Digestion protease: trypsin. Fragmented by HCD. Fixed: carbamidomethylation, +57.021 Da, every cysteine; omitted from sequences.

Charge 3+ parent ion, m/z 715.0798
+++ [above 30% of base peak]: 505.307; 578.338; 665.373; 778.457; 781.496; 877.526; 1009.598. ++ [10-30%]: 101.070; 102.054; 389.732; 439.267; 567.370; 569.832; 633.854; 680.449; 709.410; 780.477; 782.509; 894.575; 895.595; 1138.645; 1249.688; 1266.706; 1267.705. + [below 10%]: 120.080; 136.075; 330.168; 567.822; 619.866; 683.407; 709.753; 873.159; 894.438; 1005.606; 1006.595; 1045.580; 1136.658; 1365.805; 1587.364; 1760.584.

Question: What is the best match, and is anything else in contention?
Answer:
1) VPRTLLTLDEQVLSFQRK [confident]

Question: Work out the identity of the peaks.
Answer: 578.338 (y4) | 665.373 (y5) | 778.457 (y6) | 389.732 (y6(2+)) | 877.526 (y7) | 439.267 (y7(2+)) | 567.822 (y9(2+)) | 567.370 (b5) | 680.449 (b6) | 781.496 (b7) | 894.575 (b8) | 1009.598 (b9) | 505.307 (b9(2+)) | 1138.645 (b10) | 569.832 (b10(2+)) | 1266.706 (b11) | 633.854 (b11(2+)) | 1249.688 (b11-17) | 709.410 (precursor-17(3+)) | 330.168 (int TLD) | 101.070 (Imm-Q) | 102.054 (Imm-E) | 120.080 (Imm-F) | 1267.705 (b11 iso1)